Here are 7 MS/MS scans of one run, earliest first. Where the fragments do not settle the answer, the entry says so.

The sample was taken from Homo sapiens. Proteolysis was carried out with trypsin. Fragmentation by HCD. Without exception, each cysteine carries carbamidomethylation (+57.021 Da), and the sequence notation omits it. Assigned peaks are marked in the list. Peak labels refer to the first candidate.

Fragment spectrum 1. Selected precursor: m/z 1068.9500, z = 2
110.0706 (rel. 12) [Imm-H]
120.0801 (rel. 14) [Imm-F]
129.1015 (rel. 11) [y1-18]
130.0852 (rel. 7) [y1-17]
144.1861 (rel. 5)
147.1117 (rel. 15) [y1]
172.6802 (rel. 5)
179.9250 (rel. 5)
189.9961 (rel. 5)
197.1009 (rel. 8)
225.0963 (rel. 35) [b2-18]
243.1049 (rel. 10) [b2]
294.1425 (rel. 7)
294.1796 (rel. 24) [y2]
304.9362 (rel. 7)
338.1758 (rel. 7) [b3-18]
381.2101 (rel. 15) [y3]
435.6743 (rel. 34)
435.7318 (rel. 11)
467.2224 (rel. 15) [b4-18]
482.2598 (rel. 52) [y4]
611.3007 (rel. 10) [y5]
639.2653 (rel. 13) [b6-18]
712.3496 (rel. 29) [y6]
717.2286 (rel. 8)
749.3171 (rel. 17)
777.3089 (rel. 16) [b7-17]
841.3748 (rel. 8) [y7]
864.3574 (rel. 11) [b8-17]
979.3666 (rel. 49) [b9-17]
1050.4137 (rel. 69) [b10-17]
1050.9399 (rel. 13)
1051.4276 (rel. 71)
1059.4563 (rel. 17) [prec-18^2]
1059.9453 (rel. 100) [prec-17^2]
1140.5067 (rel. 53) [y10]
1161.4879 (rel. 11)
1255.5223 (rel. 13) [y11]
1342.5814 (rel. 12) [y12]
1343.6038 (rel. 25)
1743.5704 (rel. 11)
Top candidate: QNLEGDHSDAPMETETSFK picked at isotope +1
ID confidence: probable, 90%
Also possible: none in contention
Formula: C88H134N24O36S
Bond coverage: 11 of 18
From protein: Heat shock 70 kDa protein 4L (HSPA4L, O95757)

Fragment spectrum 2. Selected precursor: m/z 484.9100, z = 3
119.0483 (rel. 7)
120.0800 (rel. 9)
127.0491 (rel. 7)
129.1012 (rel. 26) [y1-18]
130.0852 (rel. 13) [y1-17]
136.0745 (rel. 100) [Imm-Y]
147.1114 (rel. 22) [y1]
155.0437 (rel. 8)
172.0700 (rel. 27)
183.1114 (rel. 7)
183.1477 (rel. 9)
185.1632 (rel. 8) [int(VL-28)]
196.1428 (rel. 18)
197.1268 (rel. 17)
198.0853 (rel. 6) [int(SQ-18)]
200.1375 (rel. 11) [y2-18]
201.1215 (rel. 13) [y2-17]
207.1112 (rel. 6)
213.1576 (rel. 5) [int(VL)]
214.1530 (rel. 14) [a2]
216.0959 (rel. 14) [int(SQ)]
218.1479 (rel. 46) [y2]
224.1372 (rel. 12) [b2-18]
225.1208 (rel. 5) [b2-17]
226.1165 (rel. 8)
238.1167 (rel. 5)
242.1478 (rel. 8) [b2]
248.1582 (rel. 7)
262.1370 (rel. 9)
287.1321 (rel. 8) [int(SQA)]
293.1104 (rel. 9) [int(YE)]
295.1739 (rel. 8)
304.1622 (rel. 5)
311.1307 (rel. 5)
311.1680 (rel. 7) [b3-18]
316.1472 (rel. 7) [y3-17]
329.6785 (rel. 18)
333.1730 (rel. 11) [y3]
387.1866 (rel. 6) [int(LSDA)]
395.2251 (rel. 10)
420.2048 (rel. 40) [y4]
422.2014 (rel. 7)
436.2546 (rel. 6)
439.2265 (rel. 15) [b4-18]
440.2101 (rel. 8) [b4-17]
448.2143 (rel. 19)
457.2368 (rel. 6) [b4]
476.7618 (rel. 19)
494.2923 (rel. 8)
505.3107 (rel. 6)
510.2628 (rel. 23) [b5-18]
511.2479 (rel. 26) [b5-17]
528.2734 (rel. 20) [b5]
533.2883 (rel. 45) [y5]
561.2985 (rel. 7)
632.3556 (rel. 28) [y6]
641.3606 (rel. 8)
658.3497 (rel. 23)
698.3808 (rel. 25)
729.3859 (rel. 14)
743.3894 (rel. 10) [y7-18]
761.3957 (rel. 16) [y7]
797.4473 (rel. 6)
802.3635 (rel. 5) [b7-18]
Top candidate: QISQAYEVLSDAK picked at isotope +1
ID confidence: probable, 90%
Also possible: none in contention
Formula: C63H102N16O23
Bond coverage: 10 of 12
From protein: DnaJ homolog subfamily A member 1 (DNAJA1, P31689)

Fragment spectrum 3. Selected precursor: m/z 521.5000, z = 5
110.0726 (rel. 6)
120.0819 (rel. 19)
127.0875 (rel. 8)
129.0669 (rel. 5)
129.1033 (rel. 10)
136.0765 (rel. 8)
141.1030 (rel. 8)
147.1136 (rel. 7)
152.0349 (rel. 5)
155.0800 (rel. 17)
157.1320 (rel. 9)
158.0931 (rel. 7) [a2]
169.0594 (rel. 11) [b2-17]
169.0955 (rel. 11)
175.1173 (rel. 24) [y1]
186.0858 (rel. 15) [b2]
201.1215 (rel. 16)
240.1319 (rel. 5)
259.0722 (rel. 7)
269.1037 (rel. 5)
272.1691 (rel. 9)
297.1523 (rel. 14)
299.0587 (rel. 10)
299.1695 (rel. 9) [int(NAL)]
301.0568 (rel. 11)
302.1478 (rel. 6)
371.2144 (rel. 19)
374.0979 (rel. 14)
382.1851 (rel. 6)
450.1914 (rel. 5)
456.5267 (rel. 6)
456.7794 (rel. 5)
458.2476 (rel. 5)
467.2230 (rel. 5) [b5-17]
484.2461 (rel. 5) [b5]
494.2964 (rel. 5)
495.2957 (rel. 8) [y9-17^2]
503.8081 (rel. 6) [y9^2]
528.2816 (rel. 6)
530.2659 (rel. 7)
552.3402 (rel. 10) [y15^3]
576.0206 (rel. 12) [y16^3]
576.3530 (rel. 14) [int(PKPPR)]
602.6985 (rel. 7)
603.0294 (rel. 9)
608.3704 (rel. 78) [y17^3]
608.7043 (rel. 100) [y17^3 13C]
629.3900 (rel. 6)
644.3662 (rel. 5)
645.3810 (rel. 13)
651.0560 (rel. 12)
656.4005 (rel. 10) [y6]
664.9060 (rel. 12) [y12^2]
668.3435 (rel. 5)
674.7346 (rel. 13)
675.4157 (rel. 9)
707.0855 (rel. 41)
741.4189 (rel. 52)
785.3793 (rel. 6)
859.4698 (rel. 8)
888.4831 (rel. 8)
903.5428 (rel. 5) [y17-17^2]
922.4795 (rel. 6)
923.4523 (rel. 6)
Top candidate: GQNALPAQ[Deamidated]PAGLRPPKPPRPASLLR
ID confidence: uncertain, 45%
Also possible: GQNALPAQPAGLRPPKPPRPASLLR picked at isotope +1 [outside chance, 25%]; GQN[Deamidated]ALPAQPAGLRPPKPPRPASLLR [outside chance, 15%]
From protein: DnaJ homolog subfamily B member 6 (DNAJB6, O75190)

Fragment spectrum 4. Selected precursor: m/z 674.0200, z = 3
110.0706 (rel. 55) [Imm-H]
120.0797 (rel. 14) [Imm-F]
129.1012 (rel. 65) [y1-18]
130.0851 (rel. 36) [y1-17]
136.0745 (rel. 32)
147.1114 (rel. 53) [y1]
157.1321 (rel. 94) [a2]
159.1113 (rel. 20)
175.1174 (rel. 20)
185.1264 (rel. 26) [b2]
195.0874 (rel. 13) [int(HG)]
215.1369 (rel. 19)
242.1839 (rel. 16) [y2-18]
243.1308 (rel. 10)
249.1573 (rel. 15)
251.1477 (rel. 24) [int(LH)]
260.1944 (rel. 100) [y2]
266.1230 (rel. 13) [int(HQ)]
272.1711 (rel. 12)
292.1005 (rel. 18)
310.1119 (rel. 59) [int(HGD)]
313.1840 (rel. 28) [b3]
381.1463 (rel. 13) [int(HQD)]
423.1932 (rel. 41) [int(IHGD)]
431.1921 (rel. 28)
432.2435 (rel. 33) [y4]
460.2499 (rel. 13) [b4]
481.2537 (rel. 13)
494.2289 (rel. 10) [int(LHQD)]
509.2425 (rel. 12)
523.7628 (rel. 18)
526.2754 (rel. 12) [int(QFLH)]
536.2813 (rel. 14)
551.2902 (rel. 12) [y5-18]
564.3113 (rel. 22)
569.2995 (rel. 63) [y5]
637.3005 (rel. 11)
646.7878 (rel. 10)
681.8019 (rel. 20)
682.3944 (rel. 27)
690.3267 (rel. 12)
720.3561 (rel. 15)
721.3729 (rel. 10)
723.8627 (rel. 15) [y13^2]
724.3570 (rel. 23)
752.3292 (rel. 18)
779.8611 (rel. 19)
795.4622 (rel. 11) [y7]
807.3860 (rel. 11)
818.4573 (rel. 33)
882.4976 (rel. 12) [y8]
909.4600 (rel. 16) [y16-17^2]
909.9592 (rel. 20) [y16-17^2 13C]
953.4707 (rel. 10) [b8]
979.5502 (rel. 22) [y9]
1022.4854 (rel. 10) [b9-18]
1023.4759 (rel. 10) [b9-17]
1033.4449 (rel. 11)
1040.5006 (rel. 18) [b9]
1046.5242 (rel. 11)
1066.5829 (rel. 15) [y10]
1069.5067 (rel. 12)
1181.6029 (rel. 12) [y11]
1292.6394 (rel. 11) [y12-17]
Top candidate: AIQFLHQDSPSLIHGDIK picked at isotope +1
ID confidence: probable, 90%
Also possible: none in contention
Formula: C91H143N25O27
Bond coverage: 13 of 17
From protein: Interleukin-1 receptor-associated kinase 1 (IRAK1, P51617)

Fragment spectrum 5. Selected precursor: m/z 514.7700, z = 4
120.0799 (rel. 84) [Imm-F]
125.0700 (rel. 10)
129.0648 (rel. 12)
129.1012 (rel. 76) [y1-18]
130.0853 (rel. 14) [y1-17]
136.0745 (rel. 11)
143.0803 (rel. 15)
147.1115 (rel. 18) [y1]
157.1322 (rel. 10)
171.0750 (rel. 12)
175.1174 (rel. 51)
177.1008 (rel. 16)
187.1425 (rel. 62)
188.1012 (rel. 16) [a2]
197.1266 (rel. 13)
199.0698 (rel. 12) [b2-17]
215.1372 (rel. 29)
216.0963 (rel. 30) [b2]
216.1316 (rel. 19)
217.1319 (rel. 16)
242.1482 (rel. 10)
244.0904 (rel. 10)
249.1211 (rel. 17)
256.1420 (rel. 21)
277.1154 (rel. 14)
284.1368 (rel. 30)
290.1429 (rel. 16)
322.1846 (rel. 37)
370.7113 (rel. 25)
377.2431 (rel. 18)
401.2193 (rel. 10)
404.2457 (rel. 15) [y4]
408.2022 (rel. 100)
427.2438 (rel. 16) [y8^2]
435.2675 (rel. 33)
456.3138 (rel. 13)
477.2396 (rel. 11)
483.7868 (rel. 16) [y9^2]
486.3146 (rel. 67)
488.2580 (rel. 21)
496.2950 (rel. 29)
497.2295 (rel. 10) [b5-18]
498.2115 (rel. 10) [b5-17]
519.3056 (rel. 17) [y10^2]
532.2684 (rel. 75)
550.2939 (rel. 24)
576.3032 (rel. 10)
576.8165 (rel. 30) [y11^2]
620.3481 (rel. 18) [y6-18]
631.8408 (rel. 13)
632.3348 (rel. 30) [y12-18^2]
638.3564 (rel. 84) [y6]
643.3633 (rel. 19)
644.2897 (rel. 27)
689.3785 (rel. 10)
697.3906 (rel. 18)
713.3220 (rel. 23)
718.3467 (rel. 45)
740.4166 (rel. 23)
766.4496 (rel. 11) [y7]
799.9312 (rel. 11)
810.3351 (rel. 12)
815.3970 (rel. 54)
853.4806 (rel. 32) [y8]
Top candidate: NTEIGFLQ[Deamidated]DALSKPHGTVK
ID confidence: uncertain, 50%
Also possible: NTEIGFLQDALSKPHGTVK picked at isotope +1 [uncertain, 45%]
From protein: Aspartate--tRNA ligase, mitochondrial (DARS2, Q6PI48)

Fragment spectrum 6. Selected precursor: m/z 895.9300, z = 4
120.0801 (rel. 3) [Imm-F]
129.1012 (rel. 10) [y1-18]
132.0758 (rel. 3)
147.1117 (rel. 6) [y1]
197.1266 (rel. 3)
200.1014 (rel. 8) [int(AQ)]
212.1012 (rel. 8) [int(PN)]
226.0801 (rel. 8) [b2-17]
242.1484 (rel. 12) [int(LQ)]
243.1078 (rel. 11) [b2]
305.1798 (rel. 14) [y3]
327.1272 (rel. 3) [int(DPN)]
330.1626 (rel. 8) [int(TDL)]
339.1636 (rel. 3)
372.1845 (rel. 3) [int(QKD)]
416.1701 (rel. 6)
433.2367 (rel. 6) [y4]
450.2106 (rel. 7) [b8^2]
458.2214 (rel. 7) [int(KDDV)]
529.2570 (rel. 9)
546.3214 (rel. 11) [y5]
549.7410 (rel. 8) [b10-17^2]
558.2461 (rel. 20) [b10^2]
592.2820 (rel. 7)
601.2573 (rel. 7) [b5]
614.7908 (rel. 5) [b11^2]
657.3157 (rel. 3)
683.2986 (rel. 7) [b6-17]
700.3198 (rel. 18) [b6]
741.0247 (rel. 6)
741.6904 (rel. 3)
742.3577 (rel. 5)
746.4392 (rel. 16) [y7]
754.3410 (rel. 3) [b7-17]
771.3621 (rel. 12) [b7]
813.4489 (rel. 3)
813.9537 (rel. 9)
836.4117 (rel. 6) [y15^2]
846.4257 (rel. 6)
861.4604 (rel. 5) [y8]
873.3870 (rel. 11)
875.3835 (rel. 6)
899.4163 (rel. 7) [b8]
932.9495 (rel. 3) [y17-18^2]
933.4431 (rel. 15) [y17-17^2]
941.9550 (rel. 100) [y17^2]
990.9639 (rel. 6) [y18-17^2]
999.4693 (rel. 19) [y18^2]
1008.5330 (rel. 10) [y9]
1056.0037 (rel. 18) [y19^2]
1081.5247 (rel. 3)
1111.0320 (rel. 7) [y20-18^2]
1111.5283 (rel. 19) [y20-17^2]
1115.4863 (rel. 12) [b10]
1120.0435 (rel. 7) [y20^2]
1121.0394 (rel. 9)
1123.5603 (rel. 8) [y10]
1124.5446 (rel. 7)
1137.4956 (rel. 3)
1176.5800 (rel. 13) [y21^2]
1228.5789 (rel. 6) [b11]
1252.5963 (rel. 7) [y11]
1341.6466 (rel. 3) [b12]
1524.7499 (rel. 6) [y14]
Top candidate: NQKDDVAQTDLLQIDPNFGSKEDFDSLLQSAK picked at isotope +1
ID confidence: probable, 90%
Also possible: none in contention
Formula: C154H243N41O57
Bond coverage: 22 of 31
From protein: Amino acid transporter heavy chain SLC3A2 (SLC3A2, P08195)

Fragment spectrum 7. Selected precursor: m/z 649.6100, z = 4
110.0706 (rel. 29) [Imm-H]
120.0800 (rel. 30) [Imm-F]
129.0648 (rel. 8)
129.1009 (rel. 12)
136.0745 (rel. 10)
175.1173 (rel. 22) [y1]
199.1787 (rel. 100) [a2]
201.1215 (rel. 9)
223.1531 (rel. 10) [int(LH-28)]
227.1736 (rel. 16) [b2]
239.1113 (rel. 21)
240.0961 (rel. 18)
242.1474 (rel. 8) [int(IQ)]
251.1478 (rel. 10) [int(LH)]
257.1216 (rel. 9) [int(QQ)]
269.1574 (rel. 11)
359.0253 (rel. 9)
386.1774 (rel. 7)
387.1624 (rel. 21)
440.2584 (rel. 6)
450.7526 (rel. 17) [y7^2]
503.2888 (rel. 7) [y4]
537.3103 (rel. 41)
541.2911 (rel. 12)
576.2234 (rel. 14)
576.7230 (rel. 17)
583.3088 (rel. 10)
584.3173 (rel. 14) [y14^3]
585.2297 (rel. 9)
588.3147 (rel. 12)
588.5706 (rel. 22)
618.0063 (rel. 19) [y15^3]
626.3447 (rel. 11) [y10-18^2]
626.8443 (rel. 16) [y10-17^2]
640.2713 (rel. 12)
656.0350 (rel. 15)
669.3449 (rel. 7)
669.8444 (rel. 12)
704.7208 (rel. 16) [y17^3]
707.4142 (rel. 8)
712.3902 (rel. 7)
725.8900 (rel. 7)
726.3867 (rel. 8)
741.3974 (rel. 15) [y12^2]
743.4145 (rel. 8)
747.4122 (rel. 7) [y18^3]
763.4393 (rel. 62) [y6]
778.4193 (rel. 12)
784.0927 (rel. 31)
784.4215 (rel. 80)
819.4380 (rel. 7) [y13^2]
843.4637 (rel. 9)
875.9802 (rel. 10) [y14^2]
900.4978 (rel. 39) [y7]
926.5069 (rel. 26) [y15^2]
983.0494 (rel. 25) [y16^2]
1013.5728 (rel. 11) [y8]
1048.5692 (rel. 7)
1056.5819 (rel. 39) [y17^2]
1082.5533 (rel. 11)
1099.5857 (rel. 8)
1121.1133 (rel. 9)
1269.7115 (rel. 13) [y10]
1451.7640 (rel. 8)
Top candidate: LIQQFLTLRPDQQLHIFNTLR picked at isotope +1
ID confidence: uncertain, 45%
Also possible: LIQQ[Deamidated]FLTLRPDQQLHIFNTLR [outside chance, 25%]; LIQ[Deamidated]QFLTLRPDQQLHIFNTLR [outside chance, 15%]
From protein: Phosphatidate cytidylyltransferase 2 (CDS2, O95674)